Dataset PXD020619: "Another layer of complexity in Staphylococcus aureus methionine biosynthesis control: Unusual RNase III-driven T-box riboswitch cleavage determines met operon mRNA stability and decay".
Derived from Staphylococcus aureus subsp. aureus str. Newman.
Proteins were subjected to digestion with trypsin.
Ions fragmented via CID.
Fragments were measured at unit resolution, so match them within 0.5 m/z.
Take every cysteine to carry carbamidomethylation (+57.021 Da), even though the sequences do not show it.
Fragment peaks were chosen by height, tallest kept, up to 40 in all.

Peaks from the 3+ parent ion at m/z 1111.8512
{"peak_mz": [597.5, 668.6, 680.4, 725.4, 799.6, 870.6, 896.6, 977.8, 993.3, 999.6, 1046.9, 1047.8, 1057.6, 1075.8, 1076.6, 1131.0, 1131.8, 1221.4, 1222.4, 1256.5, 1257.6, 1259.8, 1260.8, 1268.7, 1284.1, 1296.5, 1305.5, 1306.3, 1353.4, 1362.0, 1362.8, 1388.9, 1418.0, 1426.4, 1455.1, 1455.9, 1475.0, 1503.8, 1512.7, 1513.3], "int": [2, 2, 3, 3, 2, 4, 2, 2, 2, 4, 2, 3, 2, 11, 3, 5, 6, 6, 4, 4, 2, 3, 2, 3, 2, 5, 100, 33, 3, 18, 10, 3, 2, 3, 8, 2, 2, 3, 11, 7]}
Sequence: YFDGELPAYQGPLHELDEEMEAMALETVK[Label:13C(6)15N(2)] (99%)
Mods: a heavy SILAC label on K29
Theoretical neutral mass: 3332.5348 Da
Protein: Methionine--tRNA ligase (metG, P67578)
Residues: 378-406
Assignments: [(597.5, "y5"), (668.6, "y6"), (725.4, "b6"), (799.6, "y7"), (870.6, "y8"), (999.6, "y9"), (1075.8, "y19^2"), (1221.4, "y21^2"), (1259.8, "y11"), (1260.8, "y11 iso1"), (1305.5, "y23^2"), (1362.0, "y24^2"), (1388.9, "y12"), (1455.1, "y26^2"), (1503.8, "y13"), (1512.7, "y27^2")]